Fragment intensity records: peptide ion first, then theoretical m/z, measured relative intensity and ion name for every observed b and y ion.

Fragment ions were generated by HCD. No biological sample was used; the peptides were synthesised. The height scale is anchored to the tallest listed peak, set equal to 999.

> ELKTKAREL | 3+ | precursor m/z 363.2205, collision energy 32
132.102 287 y1
243.134 84 b2
261.145 32 y2
308.692 43 y5^2
336.208 42 b6^2
359.216 79 y6^2
414.259 59 b7^2
417.246 209 y3
423.264 105 y7^2
478.780 131 b8^2
488.283 999 y4
616.378 264 y5
717.425 358 y6

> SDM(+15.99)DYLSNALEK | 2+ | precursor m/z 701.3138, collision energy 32
147.113 142 y1
203.066 117 b2
276.155 238 y2
350.102 202 b3
389.239 181 y3
460.277 151 y4
465.129 345 b4
574.320 199 y5
600.284 58 y10^2
628.192 131 b5
661.352 990 y6
741.276 35 b6
774.436 999 y7
937.499 495 y8
1013.388 36 b9
1052.526 527 y9
1199.561 49 y10

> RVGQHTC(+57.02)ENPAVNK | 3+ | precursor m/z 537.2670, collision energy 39
131.081 13 y2^2
147.113 160 y1
216.134 33 y4^2
261.156 200 y2
289.662 51 b5^2
313.198 18 b3
340.185 63 b6^2
360.224 35 y3
420.201 59 b7^2
441.257 187 b4
484.722 154 b8^2
541.743 999 b9^2
578.316 106 b5
590.270 207 b10^2
625.788 52 b11^2
642.357 29 y6
679.363 52 b6
771.400 25 y7
931.430 40 y8
968.437 36 b8
1082.480 88 b9